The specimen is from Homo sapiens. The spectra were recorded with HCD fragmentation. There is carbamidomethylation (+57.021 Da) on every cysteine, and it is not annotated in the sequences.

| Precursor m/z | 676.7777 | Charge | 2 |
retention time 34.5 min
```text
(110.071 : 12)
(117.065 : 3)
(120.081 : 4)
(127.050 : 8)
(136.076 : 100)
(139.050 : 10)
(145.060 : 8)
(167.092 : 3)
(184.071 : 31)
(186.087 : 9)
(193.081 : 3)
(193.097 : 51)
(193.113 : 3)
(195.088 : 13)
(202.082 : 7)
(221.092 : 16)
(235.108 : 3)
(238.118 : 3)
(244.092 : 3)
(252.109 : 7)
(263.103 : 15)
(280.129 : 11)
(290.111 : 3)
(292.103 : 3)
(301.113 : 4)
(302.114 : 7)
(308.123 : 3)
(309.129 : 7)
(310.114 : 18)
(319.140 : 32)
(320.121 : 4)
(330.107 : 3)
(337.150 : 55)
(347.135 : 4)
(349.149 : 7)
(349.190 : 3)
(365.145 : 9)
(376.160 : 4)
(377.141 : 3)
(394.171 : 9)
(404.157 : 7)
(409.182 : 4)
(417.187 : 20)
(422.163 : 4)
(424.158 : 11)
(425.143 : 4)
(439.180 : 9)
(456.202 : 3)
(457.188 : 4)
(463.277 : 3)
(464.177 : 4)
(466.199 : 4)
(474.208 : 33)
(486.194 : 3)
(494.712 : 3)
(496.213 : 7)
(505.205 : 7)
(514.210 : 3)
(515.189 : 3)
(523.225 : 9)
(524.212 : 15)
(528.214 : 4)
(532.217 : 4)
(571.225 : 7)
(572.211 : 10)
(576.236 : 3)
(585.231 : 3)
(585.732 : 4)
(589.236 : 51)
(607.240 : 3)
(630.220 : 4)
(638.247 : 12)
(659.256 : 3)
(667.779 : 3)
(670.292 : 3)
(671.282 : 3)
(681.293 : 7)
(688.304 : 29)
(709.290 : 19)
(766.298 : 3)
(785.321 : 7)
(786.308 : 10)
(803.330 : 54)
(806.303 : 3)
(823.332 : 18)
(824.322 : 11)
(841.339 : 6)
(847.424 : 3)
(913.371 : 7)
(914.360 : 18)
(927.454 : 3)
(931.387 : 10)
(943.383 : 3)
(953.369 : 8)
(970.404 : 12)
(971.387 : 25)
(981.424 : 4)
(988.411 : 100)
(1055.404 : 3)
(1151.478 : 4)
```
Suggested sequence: GSGYGQDVDGHNF (prob. 0.99)
PTMs: none
Formula: C57H77N17O22
Mass error: -1.5 ppm
Explained intensity: 78%
Source protein: CMP-N-acetylneuraminate-beta-galactosamide-alpha-2,3-sialyltransferase 2 (ST3GAL2, Q16842)
Position in protein: 163-175
Order taken from the database: G1-S2, N12-F13
Assigned peaks: 280.13 [y2 +NF] | 417.19 [y3 +H] | 474.21 [y4 +G] | 589.24 [y5 +D] | 688.30 [y6 +V] | 803.33 [y7 +D] | 931.39 [y8 +Q] | 466.20 [y8++] | 988.41 [y9 +G] | 494.71 [y9++] | 1151.48 [y10 +Y] | 576.24 [y10++] | 145.06 [b2 +GS] | 202.08 [b3 +G] | 365.15 [b4 +Y] | 422.16 [b5 +G] | 263.10 [y2-NH3] | 456.20 [y4-H2O] | 571.23 [y5-H2O] | 572.21 [y5-NH3] | 670.29 [y6-H2O] | 671.28 [y6-NH3] | 785.32 [y7-H2O] | 786.31 [y7-NH3] | 913.37 [y8-H2O] | 914.36 [y8-NH3] | 970.40 [y9-H2O] | 971.39 [y9-NH3] | 486.19 [y9-NH3++] | 127.05 [b2-H2O] | 184.07 [b3-H2O] | 347.14 [b4-H2O] | 404.16 [b5-H2O] | 532.22 [b6-H2O] | 528.21 [b11-H2O++] | 585.23 [b12-H2O++] | 117.07 [a2] | 337.15 [a4] | 394.17 [a5] | 667.78 [prec-H2O++] | 167.09 [int. GH-CO] | 186.09 [int. GQ] | 193.10 [int. GY-CO] | 195.09 [int. GH] | 221.09 [int. GY] | 244.09 [int. QD] | 252.11 [int. HN] | 290.11 [int. SGY-H2O] | 301.11 [int. GQD] | 308.12 [int. SGY] | 309.13 [int. GHN] | 310.11 [int. DGH] | 349.15 [int. YGQ] | 409.18 [int. VDGH] | 424.16 [int. DGHN] | 464.18 [int. YGQD] | 110.07 [immonium H] | 120.08 [immonium F] | 136.08 [immonium Y] | 585.73 [b12-H2O++ iso1]